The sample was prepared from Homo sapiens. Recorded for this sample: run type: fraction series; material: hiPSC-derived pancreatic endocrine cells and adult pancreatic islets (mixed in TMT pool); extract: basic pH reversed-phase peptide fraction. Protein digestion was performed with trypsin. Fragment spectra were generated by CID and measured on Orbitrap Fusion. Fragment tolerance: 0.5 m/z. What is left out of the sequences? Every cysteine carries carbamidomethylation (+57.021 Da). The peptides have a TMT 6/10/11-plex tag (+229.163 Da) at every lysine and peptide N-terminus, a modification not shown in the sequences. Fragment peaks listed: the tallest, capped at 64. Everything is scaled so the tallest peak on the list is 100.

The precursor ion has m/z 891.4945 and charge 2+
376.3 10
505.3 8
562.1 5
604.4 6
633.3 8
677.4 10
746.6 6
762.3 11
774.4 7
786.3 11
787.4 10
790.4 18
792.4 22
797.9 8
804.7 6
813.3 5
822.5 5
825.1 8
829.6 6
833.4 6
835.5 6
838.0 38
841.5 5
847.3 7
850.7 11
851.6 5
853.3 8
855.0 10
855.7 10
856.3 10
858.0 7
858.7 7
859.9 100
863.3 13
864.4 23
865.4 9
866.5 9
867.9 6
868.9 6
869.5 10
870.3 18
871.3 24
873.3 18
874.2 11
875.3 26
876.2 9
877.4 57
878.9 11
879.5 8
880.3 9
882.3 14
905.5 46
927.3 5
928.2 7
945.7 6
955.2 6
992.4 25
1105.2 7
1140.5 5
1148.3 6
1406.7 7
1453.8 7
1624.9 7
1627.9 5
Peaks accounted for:
- 376.3: y1
- 505.3: y2
- 604.4: y3
- 877.4: y5
- 992.4: y6
- 1453.8: y10
- 677.4: b4
- 790.4: b5
- 905.5: b6
- 1406.7: b10
- 882.3: prec-H2O++
Assignment: VGQYLN(deam)CIVEK, firm, 99%
Modifications: deamidation on N6
Molecular formula: C74[13C]8H134N16[15N]2O23S
Theoretical neutral mass: 1780.9799 Da
Source protein: Protein RRP5 homolog (PDCD11, Q14690)
Protein positions: 235-245
Species: Homo sapiens